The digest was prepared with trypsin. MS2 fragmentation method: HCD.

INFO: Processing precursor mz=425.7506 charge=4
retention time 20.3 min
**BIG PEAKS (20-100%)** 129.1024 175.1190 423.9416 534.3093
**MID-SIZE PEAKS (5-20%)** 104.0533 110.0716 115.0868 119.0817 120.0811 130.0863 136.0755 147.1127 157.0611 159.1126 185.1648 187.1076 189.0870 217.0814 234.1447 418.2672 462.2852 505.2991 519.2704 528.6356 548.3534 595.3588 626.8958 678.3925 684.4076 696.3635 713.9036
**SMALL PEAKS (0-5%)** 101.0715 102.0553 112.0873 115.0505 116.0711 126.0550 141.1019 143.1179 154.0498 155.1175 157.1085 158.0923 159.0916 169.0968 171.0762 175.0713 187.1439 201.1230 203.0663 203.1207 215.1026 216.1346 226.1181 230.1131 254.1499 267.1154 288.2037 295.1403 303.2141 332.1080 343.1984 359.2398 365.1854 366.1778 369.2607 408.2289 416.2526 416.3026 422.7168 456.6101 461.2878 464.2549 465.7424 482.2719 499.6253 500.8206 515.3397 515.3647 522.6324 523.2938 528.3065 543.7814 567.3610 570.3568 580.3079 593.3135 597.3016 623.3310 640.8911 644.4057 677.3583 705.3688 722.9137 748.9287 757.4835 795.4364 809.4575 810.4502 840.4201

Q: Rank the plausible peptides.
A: VSEDLRSRIEVLKR 0.99

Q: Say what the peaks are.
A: y1 175.1190, y2 303.2141, y3 416.3026, y4 515.3647, y5 644.4057, y6 757.4835, y8++ 500.8206, y10+++ 423.9416, y11+++ 462.2852, y12+++ 505.2991, y13+++ 534.3093, b2 187.1076, b10++ 593.3135, y1-H2O 157.1085, y1-NH3 158.0923, y9-NH3++ 570.3568, y10-NH3++ 626.8958, y11-NH3++ 684.4076, y12-NH3++ 748.9287, b2-H2O 169.0968, a2 159.1126, internal SE-CO 189.0870, internal SE 217.0814, internal SED 332.1080, E immonium 102.0553, R-NH3 immonium 112.0873

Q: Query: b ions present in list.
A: b2 and b10.

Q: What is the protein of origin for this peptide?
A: Fibrinogen alpha chain (FGA, P02671), residues 130 to 143.